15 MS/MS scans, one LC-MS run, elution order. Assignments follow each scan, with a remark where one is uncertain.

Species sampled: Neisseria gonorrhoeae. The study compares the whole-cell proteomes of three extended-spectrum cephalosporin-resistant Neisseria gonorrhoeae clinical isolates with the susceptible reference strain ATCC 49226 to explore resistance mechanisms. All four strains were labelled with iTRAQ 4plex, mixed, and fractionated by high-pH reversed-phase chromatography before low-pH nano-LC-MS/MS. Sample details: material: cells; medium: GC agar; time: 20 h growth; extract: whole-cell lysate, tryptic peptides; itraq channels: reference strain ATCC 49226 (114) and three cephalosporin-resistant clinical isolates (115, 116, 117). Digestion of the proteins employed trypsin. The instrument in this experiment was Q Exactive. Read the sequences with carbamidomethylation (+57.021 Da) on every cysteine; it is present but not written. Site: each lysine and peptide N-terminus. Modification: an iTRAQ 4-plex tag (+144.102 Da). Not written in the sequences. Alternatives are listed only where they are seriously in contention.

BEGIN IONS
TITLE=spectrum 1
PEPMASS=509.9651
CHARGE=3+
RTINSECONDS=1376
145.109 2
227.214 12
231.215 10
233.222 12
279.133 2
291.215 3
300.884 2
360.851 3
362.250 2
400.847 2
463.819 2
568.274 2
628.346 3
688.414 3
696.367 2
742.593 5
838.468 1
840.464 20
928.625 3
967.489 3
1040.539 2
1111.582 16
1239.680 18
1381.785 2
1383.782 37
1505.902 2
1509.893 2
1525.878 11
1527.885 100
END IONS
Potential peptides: none found

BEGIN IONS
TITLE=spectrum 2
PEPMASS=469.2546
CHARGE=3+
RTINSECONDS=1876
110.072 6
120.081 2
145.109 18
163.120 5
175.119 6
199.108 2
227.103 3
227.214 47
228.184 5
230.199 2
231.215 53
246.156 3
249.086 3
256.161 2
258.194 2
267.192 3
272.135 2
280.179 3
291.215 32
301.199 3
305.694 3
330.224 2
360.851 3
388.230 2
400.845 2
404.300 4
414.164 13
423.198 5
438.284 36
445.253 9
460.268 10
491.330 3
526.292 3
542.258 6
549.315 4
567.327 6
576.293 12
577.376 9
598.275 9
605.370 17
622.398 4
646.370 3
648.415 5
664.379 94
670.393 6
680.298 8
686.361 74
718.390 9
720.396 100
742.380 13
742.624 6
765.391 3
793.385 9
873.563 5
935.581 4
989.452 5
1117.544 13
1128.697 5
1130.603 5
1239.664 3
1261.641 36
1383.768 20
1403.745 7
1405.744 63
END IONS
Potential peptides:
  MGKDPEFK and a sodium ion in place of a proton (+21.982 Da), position not fixed by the fragments (strong, 90%)
Ion assignments: 120.081 immonium F, 145.109 intact tag, 291.215 y_1, 438.284 y_2, 549.315 y_3-H2O, 567.327 y_3, 577.376 a_3, 605.370 b_3, 646.370 y_4-H2O, 664.379 y_4, 742.380 b_4, 1130.603 y_7, 1405.744 precursor

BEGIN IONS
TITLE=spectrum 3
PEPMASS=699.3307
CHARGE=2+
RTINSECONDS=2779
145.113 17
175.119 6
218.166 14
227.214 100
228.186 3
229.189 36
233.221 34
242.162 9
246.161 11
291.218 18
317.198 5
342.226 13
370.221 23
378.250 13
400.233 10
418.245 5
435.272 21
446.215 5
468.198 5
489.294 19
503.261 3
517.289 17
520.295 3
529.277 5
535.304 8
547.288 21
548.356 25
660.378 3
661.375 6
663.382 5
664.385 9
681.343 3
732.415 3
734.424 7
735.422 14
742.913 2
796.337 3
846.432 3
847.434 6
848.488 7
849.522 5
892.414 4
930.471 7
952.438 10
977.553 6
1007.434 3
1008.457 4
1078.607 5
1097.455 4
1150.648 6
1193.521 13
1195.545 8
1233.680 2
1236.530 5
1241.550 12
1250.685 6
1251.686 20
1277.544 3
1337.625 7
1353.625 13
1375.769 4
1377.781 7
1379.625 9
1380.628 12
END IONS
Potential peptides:
  WDVTNPENTR and a sodium ion in place of a proton (+21.982 Da), position not fixed by the fragments (very weak, 25%)
Ion assignments: 175.119 y_1, 468.198 b_2, 930.471 y_8, 1008.457 b_7

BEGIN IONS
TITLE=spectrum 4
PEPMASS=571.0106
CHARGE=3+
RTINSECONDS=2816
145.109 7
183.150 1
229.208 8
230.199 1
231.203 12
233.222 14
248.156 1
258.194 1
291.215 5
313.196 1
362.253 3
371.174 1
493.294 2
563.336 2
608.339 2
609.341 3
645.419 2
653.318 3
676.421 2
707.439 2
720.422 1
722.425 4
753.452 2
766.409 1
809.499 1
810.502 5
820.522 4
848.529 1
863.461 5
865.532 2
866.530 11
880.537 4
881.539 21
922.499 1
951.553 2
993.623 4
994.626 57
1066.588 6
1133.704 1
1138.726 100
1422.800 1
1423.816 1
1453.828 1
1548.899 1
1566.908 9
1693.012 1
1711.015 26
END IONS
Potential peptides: no confident match

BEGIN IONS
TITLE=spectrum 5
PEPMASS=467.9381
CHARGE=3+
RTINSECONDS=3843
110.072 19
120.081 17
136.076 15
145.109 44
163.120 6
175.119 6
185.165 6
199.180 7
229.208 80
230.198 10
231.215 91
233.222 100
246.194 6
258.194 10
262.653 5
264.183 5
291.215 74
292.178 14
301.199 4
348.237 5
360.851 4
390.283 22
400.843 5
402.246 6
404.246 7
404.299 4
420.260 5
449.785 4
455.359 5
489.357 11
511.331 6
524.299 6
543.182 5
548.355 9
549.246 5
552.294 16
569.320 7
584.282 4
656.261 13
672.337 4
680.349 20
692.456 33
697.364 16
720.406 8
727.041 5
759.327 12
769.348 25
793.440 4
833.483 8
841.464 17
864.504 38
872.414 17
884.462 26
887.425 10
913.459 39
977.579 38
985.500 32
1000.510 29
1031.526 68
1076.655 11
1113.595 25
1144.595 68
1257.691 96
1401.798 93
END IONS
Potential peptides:
  LLFGSNDVVK plus a sodium ion in place of a proton (+21.982 Da), site not determined (strong, 90%)
Ion assignments: 120.081 immonium F, 145.109 intact tag, 230.198 a_1, 258.194 b_1, 291.215 y_1, 390.283 y_2, 489.357 y_3, 884.462 y_7, 913.459 b_7, 1031.526 y_8, 1144.595 y_9, 1401.798 precursor

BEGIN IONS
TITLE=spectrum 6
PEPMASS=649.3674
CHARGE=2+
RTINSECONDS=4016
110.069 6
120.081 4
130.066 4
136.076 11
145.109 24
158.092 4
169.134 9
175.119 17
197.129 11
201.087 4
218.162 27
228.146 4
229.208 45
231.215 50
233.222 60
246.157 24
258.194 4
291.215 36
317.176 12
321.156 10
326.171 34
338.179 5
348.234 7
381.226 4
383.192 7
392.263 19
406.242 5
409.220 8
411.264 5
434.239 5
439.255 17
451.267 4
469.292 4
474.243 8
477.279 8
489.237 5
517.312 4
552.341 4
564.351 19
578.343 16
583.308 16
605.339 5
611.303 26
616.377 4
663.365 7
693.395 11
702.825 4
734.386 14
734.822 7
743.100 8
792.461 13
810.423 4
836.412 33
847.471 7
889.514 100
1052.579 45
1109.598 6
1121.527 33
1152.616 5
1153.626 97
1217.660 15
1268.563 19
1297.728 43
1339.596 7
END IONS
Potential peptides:
  TYPVEILYR (very strong, 99%)
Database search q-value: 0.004
Ion assignments: 136.076 immonium Y, 145.109 intact tag, 158.092 y_1-NH3, 175.119 y_1, 218.162 a_1, 246.157 b_1, 321.156 y_2-NH3, 326.171 internal PVE, 338.179 y_2, 381.226 a_2, 409.220 b_2, 434.239 y_3-NH3, 439.255 internal PVEI, 451.267 y_3, 489.237 internal YPVE, 552.341 internal PVEIL, 564.351 y_4, 605.339 b_4, 693.395 y_5, 734.386 b_5, 792.461 y_6, 847.471 b_6, 889.514 y_7, 1052.579 y_8, 1297.728 precursor

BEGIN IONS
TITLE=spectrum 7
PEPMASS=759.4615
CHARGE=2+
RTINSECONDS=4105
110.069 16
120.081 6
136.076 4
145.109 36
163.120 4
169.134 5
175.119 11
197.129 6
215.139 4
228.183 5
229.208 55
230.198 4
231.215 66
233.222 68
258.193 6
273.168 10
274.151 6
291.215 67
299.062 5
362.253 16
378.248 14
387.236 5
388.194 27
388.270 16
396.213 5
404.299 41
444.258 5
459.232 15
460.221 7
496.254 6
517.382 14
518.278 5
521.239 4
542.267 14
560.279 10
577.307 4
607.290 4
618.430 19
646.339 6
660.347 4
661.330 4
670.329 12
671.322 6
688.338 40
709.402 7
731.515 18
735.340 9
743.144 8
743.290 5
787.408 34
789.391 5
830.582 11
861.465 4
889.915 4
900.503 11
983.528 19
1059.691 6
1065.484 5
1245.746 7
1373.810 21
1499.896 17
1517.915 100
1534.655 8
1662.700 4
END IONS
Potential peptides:
  QN[+0.9840]ATQVLTILK (strong, 95%)
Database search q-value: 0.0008
Ion assignments: 145.109 intact tag, 273.168 b_1, 291.215 y_1, 388.194 b_2, 404.299 y_2, 459.232 b_3, 517.382 y_3, 542.267 b_4-H2O, 560.279 b_4, 618.430 y_4, 660.347 a_5, 670.329 b_5-H2O, 688.338 b_5, 731.515 y_5, 787.408 b_6, 830.582 y_6, 983.528 b_8-H2O, 1059.691 y_8, 1245.746 y_10, 1517.915 precursor

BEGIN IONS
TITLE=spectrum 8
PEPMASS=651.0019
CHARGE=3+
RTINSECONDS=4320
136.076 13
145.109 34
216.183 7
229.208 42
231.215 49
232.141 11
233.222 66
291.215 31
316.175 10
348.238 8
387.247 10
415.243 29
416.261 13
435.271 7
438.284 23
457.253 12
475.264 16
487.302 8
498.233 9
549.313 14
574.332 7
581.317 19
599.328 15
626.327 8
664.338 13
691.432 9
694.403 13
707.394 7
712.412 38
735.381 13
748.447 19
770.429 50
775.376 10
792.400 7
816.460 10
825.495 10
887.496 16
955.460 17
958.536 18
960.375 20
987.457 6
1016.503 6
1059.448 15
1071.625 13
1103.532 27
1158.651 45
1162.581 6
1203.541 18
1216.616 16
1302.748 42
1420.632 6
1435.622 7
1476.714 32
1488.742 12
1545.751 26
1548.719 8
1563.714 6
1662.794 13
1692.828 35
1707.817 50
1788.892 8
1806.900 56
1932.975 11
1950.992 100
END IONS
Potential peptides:
  VSGSPYISMDGPGVFK with a sodium ion in place of a proton (+21.982 Da) (unlocalised) (strong, 90%)
Ion assignments: 136.076 immonium Y, 145.109 intact tag, 216.183 a_1, 291.215 y_1, 438.284 y_2, 457.253 b_4-H2O, 475.264 b_4, 691.432 y_5, 735.381 b_6, 748.447 y_6, 1016.503 y_8, 1103.532 y_9, 1203.541 b_10, 1216.616 y_10, 1545.751 y_13-H2O, 1707.817 y_15, 1950.992 precursor

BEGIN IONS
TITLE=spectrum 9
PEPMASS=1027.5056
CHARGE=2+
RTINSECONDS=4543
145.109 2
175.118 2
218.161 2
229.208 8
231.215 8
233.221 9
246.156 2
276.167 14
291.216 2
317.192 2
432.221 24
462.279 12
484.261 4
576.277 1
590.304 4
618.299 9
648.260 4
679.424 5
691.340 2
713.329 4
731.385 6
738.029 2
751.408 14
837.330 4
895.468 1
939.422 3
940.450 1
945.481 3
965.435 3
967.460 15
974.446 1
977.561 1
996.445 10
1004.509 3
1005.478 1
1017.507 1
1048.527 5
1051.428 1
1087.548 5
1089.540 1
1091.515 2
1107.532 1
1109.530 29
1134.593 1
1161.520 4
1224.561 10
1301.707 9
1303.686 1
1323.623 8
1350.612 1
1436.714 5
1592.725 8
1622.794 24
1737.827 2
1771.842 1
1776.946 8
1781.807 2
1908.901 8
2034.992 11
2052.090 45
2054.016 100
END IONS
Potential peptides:
  TADWIVDLGPEGGDGGGK and a sodium ion in place of a proton (+21.982 Da), position not fixed by the fragments (strong, 90%)
Ion assignments: 145.109 intact tag, 218.161 a_1, 246.156 b_1, 291.216 y_1, 317.192 b_2, 432.221 b_3, 462.279 y_4, 590.304 a_4, 618.299 b_4, 691.340 y_7, 731.385 b_5, 939.422 y_9, 945.481 b_7, 996.445 y_10, 1091.515 y_11-H2O, 1109.530 y_11, 1224.561 y_12, 1323.623 y_13, 1436.714 y_14, 1592.725 b_14, 1622.794 y_15, 1737.827 y_16

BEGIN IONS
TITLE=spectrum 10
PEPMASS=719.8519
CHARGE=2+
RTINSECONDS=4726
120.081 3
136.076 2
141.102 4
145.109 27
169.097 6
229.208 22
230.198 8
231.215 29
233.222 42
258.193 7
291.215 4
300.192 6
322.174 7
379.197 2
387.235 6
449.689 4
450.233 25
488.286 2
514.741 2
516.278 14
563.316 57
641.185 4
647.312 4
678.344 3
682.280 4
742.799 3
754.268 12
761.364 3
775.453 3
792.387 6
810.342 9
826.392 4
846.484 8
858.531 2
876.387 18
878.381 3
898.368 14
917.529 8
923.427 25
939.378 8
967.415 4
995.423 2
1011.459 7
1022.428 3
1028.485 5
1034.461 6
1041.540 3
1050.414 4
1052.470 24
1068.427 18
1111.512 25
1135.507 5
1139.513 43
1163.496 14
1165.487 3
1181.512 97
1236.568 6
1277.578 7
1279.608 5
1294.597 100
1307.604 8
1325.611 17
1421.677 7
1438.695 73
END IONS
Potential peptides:
  IEEMNDLQPAL with a sodium ion in place of a proton (+21.982 Da) (unlocalised) (strong, 90%)
Ion assignments: 145.109 intact tag, 230.198 a_1, 258.193 b_1, 300.192 y_3, 387.235 b_2, 488.286 a_3, 516.278 b_3, 678.344 y_6, 761.364 b_5, 792.387 y_7, 898.368 b_6, 923.427 y_8, 1011.459 b_7, 1034.461 y_9-H2O, 1052.470 y_9, 1111.512 a_8, 1139.513 b_8, 1163.496 y_10-H2O, 1181.512 y_10, 1236.568 b_9, 1279.608 a_10, 1307.604 b_10, 1438.695 precursor

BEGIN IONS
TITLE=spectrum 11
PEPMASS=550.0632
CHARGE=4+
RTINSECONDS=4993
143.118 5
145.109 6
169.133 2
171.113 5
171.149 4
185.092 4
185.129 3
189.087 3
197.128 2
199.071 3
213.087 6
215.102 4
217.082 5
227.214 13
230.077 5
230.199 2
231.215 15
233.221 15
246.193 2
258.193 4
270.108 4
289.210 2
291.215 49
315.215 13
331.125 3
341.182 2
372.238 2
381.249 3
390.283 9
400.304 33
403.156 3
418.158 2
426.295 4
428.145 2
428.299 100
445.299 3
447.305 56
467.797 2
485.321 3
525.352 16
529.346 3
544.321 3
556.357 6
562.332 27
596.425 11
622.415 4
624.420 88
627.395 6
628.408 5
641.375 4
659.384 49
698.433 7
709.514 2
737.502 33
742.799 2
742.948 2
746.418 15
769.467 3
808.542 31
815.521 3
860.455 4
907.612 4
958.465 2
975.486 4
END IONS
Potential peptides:
  LGIPVIAVVDTN[+0.9840]NSPDGVK (moderate, 80%)
  LGIPVIAVVDTNN[+0.9840]SPDGVK (very weak, 20%)
Positional isomers that this scan does not fully resolve.
Ion assignments (best match): 143.118 internal GI-CO, 145.109 intact tag, 169.133 internal PV-CO, 171.113 internal GI, 185.092 internal SP, 185.129 internal IA, 189.087 internal DT-CO, 197.128 internal PV, 199.071 internal DT-H2O, 213.087 internal PD, 215.102 internal VD, 217.082 internal DT, 230.077 internal N[+0.9840]N, 230.199 a_1, 258.193 b_1, 270.108 internal PDG, 291.215 y_1, 315.215 b_2, 331.125 internal TN[+0.9840]N, 381.249 internal PVIA, 390.283 y_2, 400.304 a_3, 418.158 internal TN[+0.9840]NS, 428.299 b_3, 447.305 y_3, 525.352 b_4, 544.321 y_4-H2O, 562.332 y_4, 596.425 a_5, 624.420 b_5, 641.375 y_5-H2O, 659.384 y_5, 709.514 a_6, 737.502 b_6, 746.418 y_6, 808.542 b_7, 860.455 y_7, 907.612 b_8, 958.465 y_8-NH3, 975.486 y_8

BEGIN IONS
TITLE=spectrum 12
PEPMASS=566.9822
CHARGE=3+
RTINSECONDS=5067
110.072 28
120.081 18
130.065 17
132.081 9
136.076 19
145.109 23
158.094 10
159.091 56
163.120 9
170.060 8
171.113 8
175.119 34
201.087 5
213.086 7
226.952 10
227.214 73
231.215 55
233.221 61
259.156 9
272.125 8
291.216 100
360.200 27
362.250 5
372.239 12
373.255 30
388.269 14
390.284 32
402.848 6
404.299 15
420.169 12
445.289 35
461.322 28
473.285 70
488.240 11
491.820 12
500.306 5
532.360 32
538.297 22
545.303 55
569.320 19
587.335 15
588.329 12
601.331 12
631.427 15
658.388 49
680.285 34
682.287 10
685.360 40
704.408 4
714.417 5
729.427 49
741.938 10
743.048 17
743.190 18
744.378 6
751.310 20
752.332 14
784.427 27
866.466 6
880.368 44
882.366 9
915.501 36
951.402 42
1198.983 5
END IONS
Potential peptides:
  TNLPN[+0.9840]VWAIGDVVR (strong, 90%)
Ion assignments: 145.109 intact tag, 158.094 y_1-NH3, 159.091 immonium W, 175.119 y_1, 272.125 internal GDV, 360.200 b_2, 373.255 y_3, 445.289 a_3, 473.285 b_3, 545.303 y_5, 658.388 y_6, 685.360 b_5, 729.427 y_7, 784.427 b_6, 915.501 y_8

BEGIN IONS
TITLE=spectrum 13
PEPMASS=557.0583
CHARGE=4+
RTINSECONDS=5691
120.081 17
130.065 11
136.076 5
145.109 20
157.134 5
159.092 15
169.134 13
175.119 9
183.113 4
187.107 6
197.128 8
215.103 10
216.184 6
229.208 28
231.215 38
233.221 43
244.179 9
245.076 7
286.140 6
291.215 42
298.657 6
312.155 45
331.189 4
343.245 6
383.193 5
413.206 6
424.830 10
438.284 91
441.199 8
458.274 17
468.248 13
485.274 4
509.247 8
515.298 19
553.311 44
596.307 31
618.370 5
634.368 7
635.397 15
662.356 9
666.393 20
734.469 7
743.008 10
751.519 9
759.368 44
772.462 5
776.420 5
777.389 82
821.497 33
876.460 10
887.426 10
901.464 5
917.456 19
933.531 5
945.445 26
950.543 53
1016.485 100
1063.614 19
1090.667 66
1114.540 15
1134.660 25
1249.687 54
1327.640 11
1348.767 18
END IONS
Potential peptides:
  VVDGFDVVDAIESVSTKR via the M+1 peak (very strong, 99%)
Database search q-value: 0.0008
Ion assignments: 120.081 immonium F, 145.109 intact tag, 175.119 y_1, 216.184 a_1, 244.179 b_1, 286.140 internal VDA, 343.245 b_2, 458.274 b_3, 515.298 b_4, 618.370 y_4-NH3, 634.368 a_5, 635.397 y_4, 662.356 b_5, 734.469 y_5, 759.368 b_6-H2O, 777.389 b_6, 821.497 y_6, 876.460 b_7, 950.543 y_7, 1063.614 y_8, 1134.660 y_9, 1249.687 y_10, 1348.767 y_11

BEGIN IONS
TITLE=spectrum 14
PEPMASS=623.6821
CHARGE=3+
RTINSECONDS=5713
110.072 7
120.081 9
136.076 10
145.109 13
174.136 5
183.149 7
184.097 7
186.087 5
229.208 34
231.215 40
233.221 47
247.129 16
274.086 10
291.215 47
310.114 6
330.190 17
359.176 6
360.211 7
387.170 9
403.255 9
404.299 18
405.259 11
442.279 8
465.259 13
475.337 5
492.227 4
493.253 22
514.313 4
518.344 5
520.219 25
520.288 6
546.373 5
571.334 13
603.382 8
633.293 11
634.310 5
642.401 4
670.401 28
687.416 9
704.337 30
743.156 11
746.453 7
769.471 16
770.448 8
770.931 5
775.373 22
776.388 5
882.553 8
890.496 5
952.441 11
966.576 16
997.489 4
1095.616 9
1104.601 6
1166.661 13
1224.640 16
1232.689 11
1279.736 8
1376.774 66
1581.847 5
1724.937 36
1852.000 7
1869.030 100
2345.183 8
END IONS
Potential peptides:
  GQYPIAEALLENIK with a sodium ion in place of a proton (+21.982 Da); the site is not settled (strong, 90%)
Ion assignments: 136.076 immonium Y, 145.109 intact tag, 174.136 a_1, 291.215 y_1, 330.190 b_2, 404.299 y_2, 465.259 a_3, 493.253 b_3, 518.344 y_3, 966.576 y_7, 1095.616 y_8, 1166.661 y_9, 1279.736 y_10, 1869.030 precursor

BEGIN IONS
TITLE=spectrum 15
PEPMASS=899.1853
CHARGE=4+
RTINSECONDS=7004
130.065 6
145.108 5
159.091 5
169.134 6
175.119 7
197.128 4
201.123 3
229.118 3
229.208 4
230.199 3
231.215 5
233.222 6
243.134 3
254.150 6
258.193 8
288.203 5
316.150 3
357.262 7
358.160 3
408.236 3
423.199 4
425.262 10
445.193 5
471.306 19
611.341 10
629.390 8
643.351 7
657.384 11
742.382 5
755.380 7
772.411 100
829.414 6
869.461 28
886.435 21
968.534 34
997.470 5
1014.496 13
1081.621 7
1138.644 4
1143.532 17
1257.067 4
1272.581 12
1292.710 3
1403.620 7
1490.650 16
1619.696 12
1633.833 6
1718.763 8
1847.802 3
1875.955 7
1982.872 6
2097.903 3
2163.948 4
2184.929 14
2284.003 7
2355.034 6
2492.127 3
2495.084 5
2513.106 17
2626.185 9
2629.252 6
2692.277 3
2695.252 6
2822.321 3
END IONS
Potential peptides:
  LVNWDPVLGTAVSDLEVESMEEQGSMWHIR with a sodium ion in place of a proton (+21.982 Da) (unlocalised) (strong, 90%)
Ion assignments: 145.108 intact tag, 159.091 immonium W, 169.134 internal PV-CO, 175.119 y_1, 197.128 internal PV, 201.123 internal EV-CO, 229.118 internal EV, 230.199 a_1, 243.134 internal LE, 258.193 b_1, 288.203 y_2, 316.150 internal VES, 357.262 b_2, 358.160 internal EVE, 408.236 y_3-NH3, 425.262 y_3, 445.193 internal EVES, 471.306 b_3, 611.341 y_4, 629.390 a_4, 657.384 b_4, 742.382 y_5, 755.380 b_5-NH3, 772.411 b_5, 829.414 y_6, 869.461 b_6, 886.435 y_7, 968.534 b_7, 997.470 y_8-NH3, 1014.496 y_8, 1081.621 b_8, 1138.644 b_9, 1143.532 y_9, 1257.067 y_22(2+), 1272.581 y_10, 1292.710 b_11-H2O, 1403.620 y_11, 1490.650 y_12, 1619.696 y_13, 1633.833 b_14, 1718.763 y_14, 1847.802 y_15, 1875.955 b_16, 2097.903 y_17, 2184.929 y_18, 2284.003 y_19, 2355.034 y_20, 2495.084 y_22-H2O, 2513.106 y_22, 2626.185 y_23, 2822.321 y_25